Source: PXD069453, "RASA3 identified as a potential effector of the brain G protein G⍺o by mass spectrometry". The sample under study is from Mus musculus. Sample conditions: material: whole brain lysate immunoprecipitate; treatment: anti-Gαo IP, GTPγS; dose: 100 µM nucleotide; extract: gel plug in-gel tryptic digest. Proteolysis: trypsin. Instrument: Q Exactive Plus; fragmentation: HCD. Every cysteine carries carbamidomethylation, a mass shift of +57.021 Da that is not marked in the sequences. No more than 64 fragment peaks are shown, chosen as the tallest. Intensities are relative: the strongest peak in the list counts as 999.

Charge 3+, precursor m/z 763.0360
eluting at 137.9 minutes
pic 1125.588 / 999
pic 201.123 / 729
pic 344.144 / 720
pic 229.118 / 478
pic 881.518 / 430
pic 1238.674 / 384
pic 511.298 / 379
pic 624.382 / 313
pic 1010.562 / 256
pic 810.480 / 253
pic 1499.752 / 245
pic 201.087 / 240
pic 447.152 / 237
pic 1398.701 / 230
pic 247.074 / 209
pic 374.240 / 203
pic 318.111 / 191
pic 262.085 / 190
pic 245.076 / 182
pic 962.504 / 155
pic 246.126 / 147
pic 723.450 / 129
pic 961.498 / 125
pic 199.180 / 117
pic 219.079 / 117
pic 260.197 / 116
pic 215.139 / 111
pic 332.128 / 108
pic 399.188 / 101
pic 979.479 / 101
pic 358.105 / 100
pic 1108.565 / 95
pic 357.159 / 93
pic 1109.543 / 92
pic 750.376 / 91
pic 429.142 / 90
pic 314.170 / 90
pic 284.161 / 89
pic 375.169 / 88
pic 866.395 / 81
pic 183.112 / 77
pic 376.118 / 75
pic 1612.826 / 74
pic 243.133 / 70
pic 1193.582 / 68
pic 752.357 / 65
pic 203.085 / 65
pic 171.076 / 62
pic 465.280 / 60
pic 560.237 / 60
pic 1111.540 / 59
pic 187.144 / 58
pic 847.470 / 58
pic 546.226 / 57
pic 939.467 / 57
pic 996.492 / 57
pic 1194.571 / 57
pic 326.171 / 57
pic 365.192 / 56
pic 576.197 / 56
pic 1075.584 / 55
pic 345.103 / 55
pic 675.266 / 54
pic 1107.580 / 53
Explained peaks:
* 260.20 = y2
* 374.24 = y3
* 511.30 = y4
* 624.38 = y5
* 723.45 = y6
* 810.48 = y7
* 881.52 = y8
* 1010.56 = y9
* 1125.59 = y10
* 1238.67 = y11
* 1398.70 = y12
* 1499.75 = y13
* 750.38 = y13++
* 1612.83 = y14
* 229.12 = b2
* 344.14 = b3
* 546.23 = b5
* 675.27 = b6
* 1107.58 = y10-H2O
* 1108.57 = y10-NH3
* 201.12 = a2
* 187.14 = int LT-CO
* 201.09 = int AE
* 203.09 = int MA
* 215.14 = int LT
* 219.08 = int DM-CO
* 243.13 = int EL
* 245.08 = int ED
* 247.07 = int DM
* 262.09 = int TC
* 314.17 = int AEL
* 318.11 = int DMA
* 332.13 = int MAE
* 357.16 = int LTC-H2O
* 358.11 = int EDM-H2O
* 365.19 = int LHN
* 375.17 = int LTC
* 376.12 = int EDM
* 447.15 = int EDMA
Plausible peptides: {"VEDMAELTCLN[+0.9840]EASVLHNLK": "99%"}
Calculated mass: 2286.0872 Da | Share of listed intensity explained: 81% | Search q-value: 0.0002 | Order taken from the database: V1-E2, M4-A5, L19-K20